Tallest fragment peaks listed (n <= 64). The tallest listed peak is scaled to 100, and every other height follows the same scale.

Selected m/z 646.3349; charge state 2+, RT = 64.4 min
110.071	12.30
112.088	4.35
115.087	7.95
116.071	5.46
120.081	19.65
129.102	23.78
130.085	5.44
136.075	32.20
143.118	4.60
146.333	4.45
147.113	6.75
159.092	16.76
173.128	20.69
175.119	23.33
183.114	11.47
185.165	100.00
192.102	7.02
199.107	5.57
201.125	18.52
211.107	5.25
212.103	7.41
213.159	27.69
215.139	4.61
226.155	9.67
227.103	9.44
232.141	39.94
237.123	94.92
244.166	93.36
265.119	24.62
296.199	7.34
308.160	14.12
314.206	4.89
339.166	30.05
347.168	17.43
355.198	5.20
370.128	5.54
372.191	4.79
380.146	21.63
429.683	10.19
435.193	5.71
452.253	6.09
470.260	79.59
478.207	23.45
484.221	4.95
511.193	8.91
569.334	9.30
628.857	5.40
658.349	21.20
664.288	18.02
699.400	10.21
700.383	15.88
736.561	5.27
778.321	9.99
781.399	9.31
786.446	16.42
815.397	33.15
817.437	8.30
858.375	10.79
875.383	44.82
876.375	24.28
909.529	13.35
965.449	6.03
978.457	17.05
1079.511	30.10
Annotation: 147.113 y1 +K; 244.166 y2 +P; 470.260 y4 +PE; 569.334 y5 +V; 700.383 y6 +M; 815.397 y7 +D; 978.457 y8 +Y; 1079.511 y9 +T; 213.159 b2 +LV; 314.206 b3 +T; 129.102 y1-H2O; 130.085 y1-NH3; 226.155 y2-H2O; 355.198 y3-H2O; 452.253 y4-H2O; 296.199 b3-H2O; 185.165 a2; 380.146 TYD internal; 136.075 imm. Y
Top candidate: LVTYDMVPEPK
Confidence: confident, 99%
Calculated monoisotopic mass: 1290.6530 Da; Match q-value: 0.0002; From protein: Cytochrome c oxidase subunit 5A, mitochondrial (COX5A, P20674); Organism: Homo sapiens; Neutral mass: 1290.655 Da; Order not shown by the fragments: L1-V2, P8-E9

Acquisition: The specimen is from Homo sapiens. Sample conditions: material: urine; method: Orbitrap Exploris 480, FAIMS 3 compensation voltages, 180 min gradient. Proteolytic enzyme: trypsin. Fragmentation: HCD.